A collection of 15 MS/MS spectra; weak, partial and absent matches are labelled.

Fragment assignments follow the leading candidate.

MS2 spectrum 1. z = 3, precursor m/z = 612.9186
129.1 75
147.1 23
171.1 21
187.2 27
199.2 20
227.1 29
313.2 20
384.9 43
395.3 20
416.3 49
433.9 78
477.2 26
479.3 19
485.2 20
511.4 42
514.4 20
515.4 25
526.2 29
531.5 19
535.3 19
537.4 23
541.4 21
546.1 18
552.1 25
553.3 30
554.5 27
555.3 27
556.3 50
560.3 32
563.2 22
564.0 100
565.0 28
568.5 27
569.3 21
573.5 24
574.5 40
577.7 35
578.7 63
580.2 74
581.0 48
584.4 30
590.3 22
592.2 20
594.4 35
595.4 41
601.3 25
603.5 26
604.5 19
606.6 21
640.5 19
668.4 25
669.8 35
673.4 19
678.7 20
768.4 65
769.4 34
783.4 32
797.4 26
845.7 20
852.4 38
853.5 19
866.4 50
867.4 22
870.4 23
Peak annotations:
416.3: y4
769.4: y7
866.4: y8
433.9: y8^2
395.3: b4
553.3: b6
668.4: b7
783.4: b8
870.4: b9
592.2: b12^2
485.2: y5-H3PO4
556.3: y6-H3PO4
768.4: y8-H3PO4
580.2: parent-H3PO4^3
867.4: y8 13C
Plausible peptides:
1. HGSLSADDSTPDAS[Phospho]PGSR - very strong, 98%
Modified residues: phosphorylation on S14
Calculated mass: 1835.7323 Da
Bond coverage: 9 of 17
Observed mass: 1835.734 Da
Stretches of unproven order: H1-L4, S5-A6, A13-S14, P15-R18

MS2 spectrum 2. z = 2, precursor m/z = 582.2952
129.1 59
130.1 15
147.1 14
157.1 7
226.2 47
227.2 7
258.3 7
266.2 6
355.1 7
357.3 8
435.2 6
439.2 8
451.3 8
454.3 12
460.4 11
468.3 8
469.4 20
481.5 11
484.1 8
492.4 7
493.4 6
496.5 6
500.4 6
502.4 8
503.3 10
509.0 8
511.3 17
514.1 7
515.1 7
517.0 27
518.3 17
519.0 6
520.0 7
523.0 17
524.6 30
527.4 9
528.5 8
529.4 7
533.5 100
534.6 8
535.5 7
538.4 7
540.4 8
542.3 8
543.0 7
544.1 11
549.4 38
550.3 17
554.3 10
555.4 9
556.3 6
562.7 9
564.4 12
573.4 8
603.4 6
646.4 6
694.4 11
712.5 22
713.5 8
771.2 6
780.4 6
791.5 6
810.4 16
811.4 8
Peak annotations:
147.1: y1
810.4: y7
518.3: y9^2
129.1: b2
226.2: b3
451.3: b5
538.4: b6
712.5: y7-H3PO4
791.5: b9-H3PO4
460.4: b10-H3PO4^2
533.5: parent-H3PO4^2
573.4: parent-H2O^2
811.4: y7 13C
Plausible peptides:
1. GAPKPSS[Phospho]LAQK - moderate, 75%
2. GAPKPS[Phospho]SLAQK - very weak, 20%
Localization is not certain.
Observed mass: 1162.576 Da

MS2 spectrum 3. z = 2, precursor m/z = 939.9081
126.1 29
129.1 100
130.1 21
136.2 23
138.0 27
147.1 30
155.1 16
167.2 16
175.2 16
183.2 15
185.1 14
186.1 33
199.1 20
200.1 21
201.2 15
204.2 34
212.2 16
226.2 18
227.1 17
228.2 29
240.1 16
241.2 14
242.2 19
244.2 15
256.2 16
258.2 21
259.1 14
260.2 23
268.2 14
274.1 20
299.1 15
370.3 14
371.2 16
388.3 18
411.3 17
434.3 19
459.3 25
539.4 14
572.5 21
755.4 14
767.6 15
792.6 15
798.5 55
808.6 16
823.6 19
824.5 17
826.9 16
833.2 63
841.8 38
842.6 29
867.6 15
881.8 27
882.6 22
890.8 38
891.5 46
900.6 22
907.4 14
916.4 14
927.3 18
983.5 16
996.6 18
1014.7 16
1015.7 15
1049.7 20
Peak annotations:
147.1: y1
260.2: y2
388.3: y3
459.3: y4
798.5: y7
228.2: b2
129.1: y1-H2O
242.2: y2-H2O
370.3: y3-H2O
371.2: y3-NH3
996.6: y9-H2O
200.1: a2
572.5: y5 or y10^2
890.8: parent-H3PO4^2
Plausible peptides:
1. KVS[Phospho]S[Phospho]SSESEPELAQLK - very weak, 15%
2. KVS[Phospho]SSS[Phospho]ESEPELAQLK - very weak, 15%
3. KVS[Phospho]SS[Phospho]SESEPELAQLK - very weak, 10%
4. KVSS[Phospho]S[Phospho]SESEPELAQLK - very weak, 10%
Localization is not certain.
Observed mass: 1877.802 Da

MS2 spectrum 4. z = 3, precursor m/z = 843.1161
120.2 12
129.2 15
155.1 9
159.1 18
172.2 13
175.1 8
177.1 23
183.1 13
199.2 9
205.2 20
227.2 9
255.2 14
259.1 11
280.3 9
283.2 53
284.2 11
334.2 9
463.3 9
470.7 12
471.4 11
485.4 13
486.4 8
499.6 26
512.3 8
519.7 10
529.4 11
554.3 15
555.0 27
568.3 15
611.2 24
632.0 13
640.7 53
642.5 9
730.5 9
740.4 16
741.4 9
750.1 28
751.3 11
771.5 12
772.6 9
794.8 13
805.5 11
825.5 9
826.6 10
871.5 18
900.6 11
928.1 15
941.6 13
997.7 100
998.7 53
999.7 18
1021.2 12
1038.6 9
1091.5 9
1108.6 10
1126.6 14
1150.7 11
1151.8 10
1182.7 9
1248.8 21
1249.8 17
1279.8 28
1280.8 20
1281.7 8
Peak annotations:
175.1: y1
529.4: y4
642.5: y5
771.5: y6
900.6: y7
997.7: y8
499.6: y8^2
1182.7: y10
1279.8: y11
640.7: y11^2
941.6: b8
1038.6: b9
568.3: b10^2
1248.8: b11
512.3: y4-NH3
1108.6: y9-NH3
183.1: a2
519.7: b10-H3PO4^2 or b9^2
805.5: b15-H2O^2 or y21^3
998.7: y8 13C
1249.8: b11 13C
1280.8: y11 13C
Plausible peptides:
1. LPLALHDT[Phospho]PPIPGQPEEIQLLR - very strong, 99%
Modified residues: phosphorylation on T8
Calculated mass: 2526.3247 Da
Bond coverage: 11 of 21
Observed mass: 2526.326 Da
Stretches of unproven order: L1-T8, G13-Q14, Q19-L21

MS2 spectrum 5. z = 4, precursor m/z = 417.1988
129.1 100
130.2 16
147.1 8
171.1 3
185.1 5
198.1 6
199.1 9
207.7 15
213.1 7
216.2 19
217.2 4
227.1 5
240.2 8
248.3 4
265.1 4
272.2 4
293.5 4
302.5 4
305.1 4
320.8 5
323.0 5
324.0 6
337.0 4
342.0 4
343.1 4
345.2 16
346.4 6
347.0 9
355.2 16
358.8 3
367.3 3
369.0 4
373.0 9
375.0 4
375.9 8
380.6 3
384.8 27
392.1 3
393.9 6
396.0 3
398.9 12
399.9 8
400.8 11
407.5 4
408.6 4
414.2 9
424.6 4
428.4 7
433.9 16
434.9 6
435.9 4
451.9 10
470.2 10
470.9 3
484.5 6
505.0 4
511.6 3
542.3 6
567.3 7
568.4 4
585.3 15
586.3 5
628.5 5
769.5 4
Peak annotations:
147.1: y1
248.3: y2
345.2: y3
769.5: y6
433.9: y7^2
216.2: b2
400.8: b7^2
129.1: y1-H2O
414.2: y4-H3PO4
207.7: y4-H3PO4^2
542.3: y5-H3PO4
384.8: y7-H3PO4^2
198.1: b2-H2O
199.1: b2-NH3
451.9: y12-H3PO4^3 or y11^3
Plausible peptides:
1. SKPDEKDPEKS[Phospho]PTK - very strong, 98%
Modified residues: phosphorylation on S11
Calculated mass: 1664.7658 Da
Bond coverage: 6 of 13
Observed mass: 1664.766 Da
Stretches of unproven order: S1-K2, P3-D7, E9-S11

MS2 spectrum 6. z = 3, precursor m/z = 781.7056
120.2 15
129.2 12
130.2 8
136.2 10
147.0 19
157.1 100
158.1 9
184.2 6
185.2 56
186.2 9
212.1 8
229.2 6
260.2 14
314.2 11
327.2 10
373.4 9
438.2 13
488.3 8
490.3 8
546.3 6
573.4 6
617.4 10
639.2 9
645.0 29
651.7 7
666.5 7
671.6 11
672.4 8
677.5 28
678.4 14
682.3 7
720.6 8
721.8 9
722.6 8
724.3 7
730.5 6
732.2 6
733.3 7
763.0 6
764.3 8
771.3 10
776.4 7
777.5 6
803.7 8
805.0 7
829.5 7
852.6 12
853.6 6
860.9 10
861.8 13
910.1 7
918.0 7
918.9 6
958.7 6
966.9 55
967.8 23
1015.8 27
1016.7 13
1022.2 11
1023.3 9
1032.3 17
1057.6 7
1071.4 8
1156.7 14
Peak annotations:
147.0: y1
260.2: y2
373.4: y3
488.3: y4
617.4: y5
730.5: y6
771.3: y13^2
852.6: y14^2
910.1: y15^2
966.9: y16^2
1015.8: y17^2
677.5: y17^3
185.2: b2
314.2: b3
1057.6: y9-H3PO4
1156.7: y10-H3PO4
803.7: y14-H3PO4^2
860.9: y15-H3PO4^2
918.0: y16-H3PO4^2
157.1: a2
645.0: y16^3 or y17-H3PO4^3
671.6: y12-H3PO4^2 or y17-H2O^3
136.2: imm Y
Plausible peptides:
1. AIEPNDYTGKVS[Phospho]EEIEDIIK - strong, 90%
2. AIEPNDYT[Phospho]GKVSEEIEDIIK - very weak, 5%
Localization is not certain.
Modified residues: phosphorylation on S12
Calculated mass: 2342.0931 Da
Bond coverage: 12 of 19
Observed mass: 2342.095 Da
Stretches of unproven order: A1-I2, T8-E14

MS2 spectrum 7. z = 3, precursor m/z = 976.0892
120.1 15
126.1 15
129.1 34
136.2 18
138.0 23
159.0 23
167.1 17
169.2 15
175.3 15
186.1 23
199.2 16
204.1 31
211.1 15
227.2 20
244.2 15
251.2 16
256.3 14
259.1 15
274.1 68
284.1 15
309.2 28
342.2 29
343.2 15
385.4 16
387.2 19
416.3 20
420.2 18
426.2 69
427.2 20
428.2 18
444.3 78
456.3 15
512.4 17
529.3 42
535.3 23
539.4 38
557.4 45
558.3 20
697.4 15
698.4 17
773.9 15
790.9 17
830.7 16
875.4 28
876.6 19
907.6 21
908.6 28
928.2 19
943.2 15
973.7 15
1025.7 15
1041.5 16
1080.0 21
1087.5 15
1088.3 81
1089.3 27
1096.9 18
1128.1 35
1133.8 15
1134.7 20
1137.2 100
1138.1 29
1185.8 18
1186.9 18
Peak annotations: none
Plausible peptides: no peptide assigned
Observed mass: 2925.246 Da

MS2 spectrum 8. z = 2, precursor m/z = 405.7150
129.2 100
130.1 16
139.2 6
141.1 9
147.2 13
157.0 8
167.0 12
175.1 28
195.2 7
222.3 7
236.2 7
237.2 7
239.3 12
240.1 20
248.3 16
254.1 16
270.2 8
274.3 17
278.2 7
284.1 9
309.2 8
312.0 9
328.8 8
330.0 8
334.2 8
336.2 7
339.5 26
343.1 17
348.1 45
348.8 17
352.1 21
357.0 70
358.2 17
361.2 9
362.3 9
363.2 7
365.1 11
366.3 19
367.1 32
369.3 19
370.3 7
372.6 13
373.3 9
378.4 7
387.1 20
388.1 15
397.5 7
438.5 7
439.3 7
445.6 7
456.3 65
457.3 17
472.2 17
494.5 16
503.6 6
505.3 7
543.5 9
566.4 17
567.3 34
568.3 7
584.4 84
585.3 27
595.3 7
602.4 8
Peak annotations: none
Plausible peptides: not identified
Observed mass: 809.415 Da

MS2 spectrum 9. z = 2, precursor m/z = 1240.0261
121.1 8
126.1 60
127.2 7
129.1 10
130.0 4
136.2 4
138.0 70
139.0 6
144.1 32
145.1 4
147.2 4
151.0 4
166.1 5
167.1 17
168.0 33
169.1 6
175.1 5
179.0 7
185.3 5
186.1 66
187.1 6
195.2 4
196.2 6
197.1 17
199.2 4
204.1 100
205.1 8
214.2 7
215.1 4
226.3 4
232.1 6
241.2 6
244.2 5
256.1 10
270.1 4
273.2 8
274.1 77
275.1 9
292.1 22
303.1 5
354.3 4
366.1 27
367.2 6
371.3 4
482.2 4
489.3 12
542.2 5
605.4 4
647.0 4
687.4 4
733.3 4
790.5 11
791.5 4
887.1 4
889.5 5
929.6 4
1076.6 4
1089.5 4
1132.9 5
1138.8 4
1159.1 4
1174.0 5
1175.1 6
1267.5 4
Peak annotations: none
Plausible peptides: no confident match
Observed mass: 2478.038 Da

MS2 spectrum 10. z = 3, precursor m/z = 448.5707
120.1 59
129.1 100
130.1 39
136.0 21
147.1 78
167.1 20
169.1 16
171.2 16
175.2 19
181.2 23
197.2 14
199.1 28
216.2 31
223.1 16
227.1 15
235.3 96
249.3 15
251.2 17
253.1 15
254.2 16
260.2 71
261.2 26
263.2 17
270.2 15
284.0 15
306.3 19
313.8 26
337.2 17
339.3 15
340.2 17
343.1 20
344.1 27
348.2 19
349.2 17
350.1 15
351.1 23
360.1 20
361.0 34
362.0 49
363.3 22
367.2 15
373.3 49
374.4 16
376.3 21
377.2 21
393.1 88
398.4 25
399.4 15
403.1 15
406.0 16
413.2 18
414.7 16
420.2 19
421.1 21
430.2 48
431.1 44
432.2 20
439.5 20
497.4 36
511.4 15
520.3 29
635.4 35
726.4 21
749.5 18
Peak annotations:
147.1: y1
260.2: y2
373.3: y3
520.3: y4
635.4: y5
216.2: b2
129.1: y1-H2O
199.1: b2-NH3
497.4: b5-H3PO4
306.3: b6-H3PO4^2
726.4: b7-H3PO4
120.1: imm F
374.4: y3 13C
Plausible peptides:
1. SKIS[Phospho]VNDFIIK - strong, 85%
2. S[Phospho]KISVNDFIIK - very weak, 10%
Localization is not certain.
Modified residues: phosphorylation on S4
Calculated mass: 1342.6898 Da
Bond coverage: 6 of 10
Observed mass: 1342.690 Da
Stretches of unproven order: S1-K2, I3-N6

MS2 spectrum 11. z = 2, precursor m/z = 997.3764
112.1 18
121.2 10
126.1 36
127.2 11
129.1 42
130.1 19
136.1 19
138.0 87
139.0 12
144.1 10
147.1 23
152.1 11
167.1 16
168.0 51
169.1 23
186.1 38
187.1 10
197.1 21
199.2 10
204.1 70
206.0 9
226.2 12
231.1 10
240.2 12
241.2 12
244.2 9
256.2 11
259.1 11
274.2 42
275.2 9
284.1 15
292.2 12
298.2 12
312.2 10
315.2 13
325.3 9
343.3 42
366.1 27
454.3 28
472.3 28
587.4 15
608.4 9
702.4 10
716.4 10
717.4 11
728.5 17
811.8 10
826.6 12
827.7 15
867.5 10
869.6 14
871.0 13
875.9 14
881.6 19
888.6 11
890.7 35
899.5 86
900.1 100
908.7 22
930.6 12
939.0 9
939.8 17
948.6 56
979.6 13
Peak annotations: none
Plausible peptides: no reliable match
Observed mass: 1992.738 Da

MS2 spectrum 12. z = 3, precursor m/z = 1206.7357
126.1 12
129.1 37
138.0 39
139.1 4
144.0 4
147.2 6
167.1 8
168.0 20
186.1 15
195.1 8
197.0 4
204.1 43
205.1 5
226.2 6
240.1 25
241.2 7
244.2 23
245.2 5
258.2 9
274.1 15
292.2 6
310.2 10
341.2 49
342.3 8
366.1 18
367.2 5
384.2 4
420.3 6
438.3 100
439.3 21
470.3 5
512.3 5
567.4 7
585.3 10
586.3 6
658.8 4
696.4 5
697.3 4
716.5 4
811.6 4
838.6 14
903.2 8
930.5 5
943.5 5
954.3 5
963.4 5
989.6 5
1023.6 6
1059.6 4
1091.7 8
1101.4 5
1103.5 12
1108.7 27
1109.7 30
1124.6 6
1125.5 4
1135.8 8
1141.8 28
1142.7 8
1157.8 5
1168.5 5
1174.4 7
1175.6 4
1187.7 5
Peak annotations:
147.2: y1
244.2: y2
341.2: y3
438.3: y4
567.4: y5
696.4: y6
258.2: b2
470.3: b4
585.3: b5
943.5: b8
658.8: b11^2
129.1: y1-H2O
226.2: y2-H2O
420.3: y4-H2O
1124.6: y10-H3PO4
240.1: b2-H2O
439.3: y4 13C
1125.5: y10-H3PO4 13C
Plausible peptides:
1. KEPDDSRDEDEDEDES[Phospho]S[Phospho]EEDS[Phospho]EDEEPPPK - strong, 90%
2. KEPDDS[Phospho]RDEDEDEDES[Phospho]S[Phospho]EEDSEDEEPPPK - very weak, 5%
Localization is not certain.
Modified residues: phosphorylation on S16, phosphorylation on S17 and phosphorylation on S21
Calculated mass: 3617.1812 Da
Bond coverage: 11 of 28
Observed mass: 3617.185 Da
Stretches of unproven order: K1-E2, P3-D4, S6-D8, E9-E11, D12-D23

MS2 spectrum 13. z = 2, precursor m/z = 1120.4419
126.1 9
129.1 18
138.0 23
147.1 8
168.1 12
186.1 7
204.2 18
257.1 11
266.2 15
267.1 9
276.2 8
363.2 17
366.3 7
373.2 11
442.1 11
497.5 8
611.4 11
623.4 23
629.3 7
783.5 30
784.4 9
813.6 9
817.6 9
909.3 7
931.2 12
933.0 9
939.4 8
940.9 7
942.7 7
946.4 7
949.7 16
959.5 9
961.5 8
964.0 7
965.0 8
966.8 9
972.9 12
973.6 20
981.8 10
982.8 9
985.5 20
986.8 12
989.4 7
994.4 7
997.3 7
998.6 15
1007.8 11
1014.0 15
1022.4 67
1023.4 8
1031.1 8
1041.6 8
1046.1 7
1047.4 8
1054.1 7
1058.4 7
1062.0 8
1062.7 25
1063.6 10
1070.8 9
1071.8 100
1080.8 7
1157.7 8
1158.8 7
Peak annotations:
147.1: y1
276.2: y2
363.2: y3
623.4: y5
783.5: y6
985.5: y8
964.0: y16^2
257.1: b2
629.3: b6
939.4: b16^2
129.1: y1-H2O
497.5: b5-NH3
611.4: b6-H2O
813.6: b8-H3PO4
1157.7: b11-H3PO4
998.6: b18-H3PO4^2
373.2: a4
1071.8: parent-H3PO4^2
784.4: y6 13C
1158.8: b11-H3PO4 13C
Plausible peptides:
1. KKGSLDS[Phospho]DNDDSDC[Carbamidomethyl]PYSEK - moderate, 75%
2. KKGS[Phospho]LDSDNDDSDC[Carbamidomethyl]PYSEK - very weak, 15%
3. KKGSLDSDNDDS[Phospho]DC[Carbamidomethyl]PYSEK - very weak, 5%
Localization is not certain.
Observed mass: 2238.869 Da

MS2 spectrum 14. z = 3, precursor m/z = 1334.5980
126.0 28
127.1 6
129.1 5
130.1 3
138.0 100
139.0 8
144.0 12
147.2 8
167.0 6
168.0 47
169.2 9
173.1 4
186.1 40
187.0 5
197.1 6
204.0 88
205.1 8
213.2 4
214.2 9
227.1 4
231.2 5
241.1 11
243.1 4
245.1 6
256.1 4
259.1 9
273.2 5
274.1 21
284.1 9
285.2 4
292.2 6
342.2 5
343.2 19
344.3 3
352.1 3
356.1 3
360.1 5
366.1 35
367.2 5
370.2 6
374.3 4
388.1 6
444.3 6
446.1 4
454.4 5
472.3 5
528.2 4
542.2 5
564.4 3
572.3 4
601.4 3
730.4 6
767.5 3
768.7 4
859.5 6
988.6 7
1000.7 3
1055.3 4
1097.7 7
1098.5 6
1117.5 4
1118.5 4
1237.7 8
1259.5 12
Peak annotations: none
Plausible peptides: not identified
Observed mass: 4000.772 Da

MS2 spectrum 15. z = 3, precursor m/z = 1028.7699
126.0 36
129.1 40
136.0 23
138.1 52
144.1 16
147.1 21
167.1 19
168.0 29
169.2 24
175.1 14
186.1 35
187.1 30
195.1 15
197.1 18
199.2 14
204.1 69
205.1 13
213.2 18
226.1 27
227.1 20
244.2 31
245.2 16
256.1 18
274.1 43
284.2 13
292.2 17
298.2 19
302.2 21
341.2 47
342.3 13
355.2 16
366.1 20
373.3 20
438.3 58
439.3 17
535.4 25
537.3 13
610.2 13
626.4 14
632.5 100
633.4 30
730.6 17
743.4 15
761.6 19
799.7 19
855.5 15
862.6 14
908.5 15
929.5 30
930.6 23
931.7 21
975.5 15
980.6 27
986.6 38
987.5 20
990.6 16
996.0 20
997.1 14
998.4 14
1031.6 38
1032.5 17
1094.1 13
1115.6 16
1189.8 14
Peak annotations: none
Plausible peptides: not identified
Observed mass: 3083.288 Da

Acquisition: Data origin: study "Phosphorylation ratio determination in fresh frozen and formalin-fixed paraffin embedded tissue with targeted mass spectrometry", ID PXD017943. Source species: Homo sapiens. Instrument | Orbitrap Fusion Lumos. Expect fragment mass errors of up to 0.5 m/z.